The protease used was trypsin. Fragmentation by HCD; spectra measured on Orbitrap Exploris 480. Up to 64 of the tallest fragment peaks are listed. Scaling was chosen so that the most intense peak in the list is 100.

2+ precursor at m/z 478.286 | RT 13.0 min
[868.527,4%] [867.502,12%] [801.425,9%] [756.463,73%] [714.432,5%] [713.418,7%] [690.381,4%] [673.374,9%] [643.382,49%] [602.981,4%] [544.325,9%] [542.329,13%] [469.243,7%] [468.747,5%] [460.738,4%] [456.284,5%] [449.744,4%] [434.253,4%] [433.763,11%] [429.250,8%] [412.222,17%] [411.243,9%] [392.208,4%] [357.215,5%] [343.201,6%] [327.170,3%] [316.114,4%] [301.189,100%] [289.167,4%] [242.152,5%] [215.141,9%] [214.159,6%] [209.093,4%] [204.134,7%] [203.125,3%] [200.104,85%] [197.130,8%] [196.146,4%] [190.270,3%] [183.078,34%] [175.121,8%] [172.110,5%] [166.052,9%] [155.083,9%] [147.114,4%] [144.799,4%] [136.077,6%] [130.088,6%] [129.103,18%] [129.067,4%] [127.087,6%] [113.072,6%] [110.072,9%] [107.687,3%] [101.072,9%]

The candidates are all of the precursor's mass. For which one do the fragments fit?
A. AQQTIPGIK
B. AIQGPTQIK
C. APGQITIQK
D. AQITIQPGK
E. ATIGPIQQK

D. Match counts for b and y ions: 3 for A, 2 for B, 1 for C, 8 for D and 2 for E.

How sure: 0.99
Fragment assignments: 101.072: imm Q, 127.087: int. PG-28, 129.103: y1-18, 130.088: y1-17, 147.114: y1, 155.083: int. PG, 172.110: a2, 183.078: b2-17, 197.130: int. IT-18, 200.104: b2, 204.134: y2, 215.141: int. IT, 242.152: int. QI, 301.189: y3, 343.201: int. QIT, 412.222: y4-17, 429.250: y4, 433.763: y8-18(2+), 434.253: y8-17(2+), 456.284: int. QITI, 542.329: y5, 643.382: y6, 756.463: y7, 867.502: y8-17